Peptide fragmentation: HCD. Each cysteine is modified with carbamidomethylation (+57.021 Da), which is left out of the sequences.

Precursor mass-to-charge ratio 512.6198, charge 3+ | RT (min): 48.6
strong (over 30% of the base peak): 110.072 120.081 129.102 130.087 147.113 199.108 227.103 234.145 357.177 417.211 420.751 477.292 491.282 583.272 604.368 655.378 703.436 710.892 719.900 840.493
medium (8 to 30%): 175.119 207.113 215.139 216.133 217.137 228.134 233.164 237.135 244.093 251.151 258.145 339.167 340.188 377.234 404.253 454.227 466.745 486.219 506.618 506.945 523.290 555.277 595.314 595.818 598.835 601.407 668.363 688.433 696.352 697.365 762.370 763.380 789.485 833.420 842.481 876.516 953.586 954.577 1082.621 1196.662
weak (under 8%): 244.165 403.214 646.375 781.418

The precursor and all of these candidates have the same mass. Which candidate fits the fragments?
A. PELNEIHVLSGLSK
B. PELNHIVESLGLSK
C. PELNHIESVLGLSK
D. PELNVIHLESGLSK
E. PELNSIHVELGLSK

Answer: A
Matched b and y ions by option: 25 for A, 14 for B, 15 for C, 14 for D and 13 for E.

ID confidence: 99%
Annotated peaks: imm(H) (110.072), y1-H2O (129.102), y1-NH3 (130.087), y1 (147.113), a2 (199.108), y2-H2O (216.133), b2 (227.103), internal LN (228.134), y2 (234.145), internal HV (237.135), internal NE (244.093), internal IH (251.151), internal LSG (258.145), internal ELN-H2O (339.167), b3 (340.188), internal ELN (357.177), y4 (404.253), b7^2+ (417.211), y8^2+ (420.751), b4 (454.227), b8^2+ (466.745), y9^2+ (477.292), internal ELNE (486.219), y5 (491.282), prec-H2O^3+ (506.618), prec-NH3^3+ (506.945), b9^2+ (523.290), a5 (555.277), b5 (583.272), b11^2+ (595.314), b11^2+ isotope (595.818), y11^2+ (598.835), y6 (604.368), y12-H2O^2+ (646.375), y12^2+ (655.378), a6 (668.363), b6 (696.352), y7 (703.436), y13-H2O^2+ (710.892), y13^2+ (719.900), b7 (833.420), y8 (840.493), y9 (953.586), y10 (1082.621), y11 (1196.662)